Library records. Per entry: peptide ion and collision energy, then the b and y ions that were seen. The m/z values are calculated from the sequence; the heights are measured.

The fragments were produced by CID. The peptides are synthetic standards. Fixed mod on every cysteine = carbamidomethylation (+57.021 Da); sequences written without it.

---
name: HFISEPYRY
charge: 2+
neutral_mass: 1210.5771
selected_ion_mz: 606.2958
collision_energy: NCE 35
msms:
  182.0812: 0.6  # y1
  243.1290: 0.1  # b4++
  285.1346: 58.4  # b2
  299.6528: 0.3  # y4++
  338.1823: 1.4  # y2
  356.1767: 0.1  # b6++
  364.1741: 0.1  # y5++
  398.2187: 11.7  # b3
  464.2322: 0.1  # y7++
  485.2507: 2.4  # b4
  501.2456: 3.8  # y3
  515.7589: 10.9  # b8++
  537.7664: 1.1  # y8++
  598.2984: 36.9  # y4
  614.2933: 6.2  # b5
  711.3461: 0.9  # b6
  727.3409: 7.7  # y5
  814.3730: 54.7  # y6
  874.4094: 1.1  # b7
  927.4570: 100.0  # y7
  1030.5105: 0.4  # b8
  1074.5255: 27.0  # y8

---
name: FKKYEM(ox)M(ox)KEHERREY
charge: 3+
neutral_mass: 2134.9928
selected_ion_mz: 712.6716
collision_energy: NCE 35
msms:
  276.1707: 15.0  # b2
  312.1666: 7.8  # y4++
  376.6879: 0.3  # y5++
  404.2656: 2.4  # b3
  445.2174: 5.7  # y6++
  467.2249: 1.4  # y3
  495.7248: 0.1  # b7++
  509.7387: 2.5  # y7++
  567.3289: 4.5  # b4
  573.7861: 1.4  # y8++
  623.3260: 7.0  # y4
  624.2936: 2.2  # b9++
  647.3038: 3.0  # y9++
  696.3715: 5.9  # b5
  757.3444: 1.7  # b11++
  785.3428: 12.2  # y11++
  835.3949: 40.2  # b12++
  866.8745: 67.5  # y12++
  889.4275: 3.7  # y6
  913.4454: 1.0  # b13++
  930.9220: 100.0  # y13++
  977.9667: 0.6  # b14++
  994.9695: 1.4  # y14++
  1018.4701: 0.3  # y7
  1118.5374: 0.5  # b8
  1247.5798: 0.7  # b9
  1513.6814: 1.3  # b11

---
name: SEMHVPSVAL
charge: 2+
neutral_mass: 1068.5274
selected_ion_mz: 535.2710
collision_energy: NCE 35
msms:
  203.1390: 16.2  # y2
  217.0819: 1.5  # b2
  292.6285: 0.1  # b5++
  302.2074: 0.9  # y3
  341.1549: 0.8  # b6++
  348.1224: 0.2  # b3
  361.7134: 0.3  # y7++
  384.6709: 0.5  # b7++
  389.2395: 0.9  # y4
  427.2336: 0.7  # y8++
  434.2051: 7.9  # b8++
  469.7237: 100.0  # b9++
  485.1813: 1.5  # b4
  486.2922: 13.4  # y5
  491.7549: 0.8  # y9++
  584.2497: 13.7  # b5
  585.3607: 4.3  # y6
  681.3025: 1.2  # b6
  722.4196: 1.3  # y7
  768.3345: 2.8  # b7
  853.4600: 3.0  # y8
  867.4029: 41.4  # b8
  938.4400: 22.7  # b9

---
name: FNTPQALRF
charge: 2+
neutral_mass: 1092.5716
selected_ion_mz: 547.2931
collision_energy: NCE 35
msms:
  166.0863: 1.4  # y1
  262.1186: 41.3  # b2
  322.1874: 32.3  # y2
  363.1663: 35.5  # b3
  366.2136: 13.1  # y6++
  416.7374: 33.2  # y7++
  435.2714: 9.9  # y3
  460.2191: 0.4  # b4
  464.7536: 35.7  # b8++
  473.7589: 2.2  # y8++
  506.3085: 12.3  # y4
  588.2776: 2.8  # b5
  634.3671: 5.2  # y5
  659.3148: 2.1  # b6
  731.4199: 100.0  # y6
  772.3988: 7.4  # b7
  832.4676: 37.1  # y7
  928.4999: 2.8  # b8
  946.5105: 1.4  # y8

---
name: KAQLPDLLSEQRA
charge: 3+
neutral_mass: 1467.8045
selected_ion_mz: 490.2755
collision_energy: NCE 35
msms:
  187.6110: 0.2  # y3++
  200.1394: 1.3  # b2
  246.1561: 3.2  # y2
  252.1323: 1.4  # y4++
  295.6483: 33.4  # y5++
  327.1845: 0.9  # b6++
  328.1979: 1.8  # b3
  352.1903: 15.6  # y6++
  374.2146: 25.5  # y3
  383.7265: 9.5  # b7++
  408.7323: 1.9  # y7++
  440.2686: 86.8  # b8++
  441.2820: 16.9  # b4
  466.2458: 1.5  # y8++
  483.7846: 2.1  # b9++
  503.2572: 23.9  # y4
  514.7722: 8.5  # y9++
  538.3348: 0.3  # b5
  548.3058: 14.5  # b10++
  571.3142: 2.5  # y10++
  590.2892: 100.0  # y5
  612.3351: 8.0  # b11++
  635.3435: 0.3  # y11++
  653.3617: 16.2  # b6
  670.8621: 1.1  # y12++
  690.3857: 18.6  # b12++
  703.3734: 6.4  # y6
  766.4457: 46.0  # b7
  816.4574: 0.1  # y7
  879.5298: 15.6  # b8
  931.4843: 0.2  # y8
  966.5618: 1.2  # b9
  1028.5371: 0.1  # y9
  1095.6045: 0.1  # b10

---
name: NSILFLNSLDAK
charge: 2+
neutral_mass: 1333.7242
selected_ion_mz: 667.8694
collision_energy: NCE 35
msms:
  202.0822: 4.9  # b2
  218.1499: 8.2  # y2
  315.1663: 57.7  # b3
  324.1716: 0.6  # y6++
  333.1768: 24.5  # y3
  428.2504: 28.7  # b4
  446.2609: 5.8  # y4
  454.2478: 0.4  # y8++
  533.2930: 19.4  # y5
  567.3319: 10.3  # y10++
  575.3188: 18.2  # b5
  610.8479: 2.4  # y11++
  647.3359: 50.1  # y6
  688.4028: 15.5  # b6
  760.4199: 51.8  # y7
  802.4457: 5.7  # b7
  889.4778: 6.6  # b8
  907.4883: 87.9  # y8
  1002.5618: 13.3  # b9
  1020.5724: 100.0  # y9
  1117.5887: 12.8  # b10
  1133.6565: 19.3  # y10
  1188.6259: 5.2  # b11
  1220.6885: 0.3  # y11